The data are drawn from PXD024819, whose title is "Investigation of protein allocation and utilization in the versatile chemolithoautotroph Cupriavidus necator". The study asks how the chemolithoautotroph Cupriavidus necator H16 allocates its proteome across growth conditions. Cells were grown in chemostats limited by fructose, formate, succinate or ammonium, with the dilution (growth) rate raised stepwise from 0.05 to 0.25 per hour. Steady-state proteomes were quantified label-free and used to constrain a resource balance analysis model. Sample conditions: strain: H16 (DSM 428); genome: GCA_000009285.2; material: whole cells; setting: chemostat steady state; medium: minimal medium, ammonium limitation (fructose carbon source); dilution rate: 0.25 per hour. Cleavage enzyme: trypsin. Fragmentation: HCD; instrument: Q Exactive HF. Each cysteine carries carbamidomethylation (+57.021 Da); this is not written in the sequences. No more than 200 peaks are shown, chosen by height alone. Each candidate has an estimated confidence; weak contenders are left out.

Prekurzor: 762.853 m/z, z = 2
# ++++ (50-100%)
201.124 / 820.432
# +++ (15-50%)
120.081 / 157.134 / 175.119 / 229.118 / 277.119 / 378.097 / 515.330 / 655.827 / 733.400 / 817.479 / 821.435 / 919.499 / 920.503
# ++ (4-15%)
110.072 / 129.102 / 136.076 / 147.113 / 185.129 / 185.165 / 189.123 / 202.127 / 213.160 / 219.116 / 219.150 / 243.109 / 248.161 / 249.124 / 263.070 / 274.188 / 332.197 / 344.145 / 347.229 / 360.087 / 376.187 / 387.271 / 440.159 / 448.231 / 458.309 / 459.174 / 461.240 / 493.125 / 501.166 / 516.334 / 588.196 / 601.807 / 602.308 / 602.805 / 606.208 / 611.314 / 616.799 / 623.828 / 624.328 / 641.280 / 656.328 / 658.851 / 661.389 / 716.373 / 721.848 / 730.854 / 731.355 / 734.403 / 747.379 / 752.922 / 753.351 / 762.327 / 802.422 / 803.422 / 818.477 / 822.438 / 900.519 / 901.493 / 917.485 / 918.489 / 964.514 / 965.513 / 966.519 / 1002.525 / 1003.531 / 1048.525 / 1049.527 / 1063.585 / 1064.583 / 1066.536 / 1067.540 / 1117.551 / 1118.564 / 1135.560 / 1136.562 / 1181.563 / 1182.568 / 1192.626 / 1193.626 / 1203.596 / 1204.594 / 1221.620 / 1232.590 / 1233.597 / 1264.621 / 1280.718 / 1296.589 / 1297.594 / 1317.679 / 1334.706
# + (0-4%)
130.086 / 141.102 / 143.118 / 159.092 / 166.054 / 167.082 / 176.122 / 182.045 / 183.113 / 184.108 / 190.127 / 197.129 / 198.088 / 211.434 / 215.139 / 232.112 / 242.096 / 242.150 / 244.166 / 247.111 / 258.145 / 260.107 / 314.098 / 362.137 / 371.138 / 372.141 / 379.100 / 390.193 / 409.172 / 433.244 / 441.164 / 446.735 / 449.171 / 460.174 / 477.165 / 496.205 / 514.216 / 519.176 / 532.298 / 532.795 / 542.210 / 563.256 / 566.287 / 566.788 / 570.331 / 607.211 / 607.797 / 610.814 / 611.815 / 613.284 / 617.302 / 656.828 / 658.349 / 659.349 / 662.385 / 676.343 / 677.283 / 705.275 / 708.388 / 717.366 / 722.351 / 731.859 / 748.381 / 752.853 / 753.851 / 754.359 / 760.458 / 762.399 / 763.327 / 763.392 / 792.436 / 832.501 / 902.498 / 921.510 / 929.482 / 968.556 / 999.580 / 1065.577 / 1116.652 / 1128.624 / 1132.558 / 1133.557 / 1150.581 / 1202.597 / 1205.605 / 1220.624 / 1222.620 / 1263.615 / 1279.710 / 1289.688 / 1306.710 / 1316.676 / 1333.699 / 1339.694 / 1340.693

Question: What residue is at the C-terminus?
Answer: It is arginine (R).

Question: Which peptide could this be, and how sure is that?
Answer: DLDDM(+15.99)VSW(+31.99)GALVR (90%)

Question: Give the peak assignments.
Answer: 175.119 is y1, 274.188 is y2, 387.271 is y3, 458.309 is y4, 515.330 is y5, 733.400 is y6, 820.432 is y7, 919.499 is y8, 1066.536 is y9, 1181.563 is y10, 1296.589 is y11, 229.118 is b2, 344.145 is b3, 459.174 is b4, 606.208 is b5, 705.275 is b6, 716.373 is y6-17, 802.422 is y7-18, 901.493 is y8-18, 1048.525 is y9-18, 1232.590 is y11-64, 542.210 is b5-64, 588.196 is b5-18, 641.280 is b6-64, 201.124 is a2, 677.283 is a6, 730.854 is p-64^2, 157.134 is int(AL-28), 185.129 is int(AL), 185.165 is int(LV-28), 213.160 is int(LV), 219.116 is int(M(+15.99)V-28), 242.150 is int(GAL), 247.111 is int(M(+15.99)V), 263.070 is int(DM(+15.99)), 362.137 is int(DM(+15.99)V), 378.097 is int(DDM(+15.99)), 449.171 is int(DM(+15.99)VS), 477.165 is int(DDM(+15.99)V), 159.092 is imm. W, 176.122 is y1+i, 202.127 is a2+i, 379.100 is int(DDM(+15.99))+i, 460.174 is b4+i, 516.334 is y5+i, 607.211 is b5+i, 731.355 is p-64^2+i, 731.859 is p-64^2+2i, 734.403 is y6+i, 803.422 is y7-18+i, 821.435 is y7+i, 822.438 is y7+2i, 902.498 is y8-18+i, 920.503 is y8+i, 921.510 is y8+2i, 1049.527 is y9-18+i, 1067.540 is y9+i, 1182.568 is y10+i, 1233.597 is y11-64+i, 1297.594 is y11+i

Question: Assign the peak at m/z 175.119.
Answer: m/z 175.119 is due to y1, that is, the last residue (R), charge 1+.

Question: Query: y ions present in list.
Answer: y1, y2, y3, y4, y5, y6, y7, y8, y9, y10 and y11.

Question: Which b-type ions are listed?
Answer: b2, b3, b4, b5 and b6.

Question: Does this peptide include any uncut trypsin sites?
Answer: Missed cleavages: none.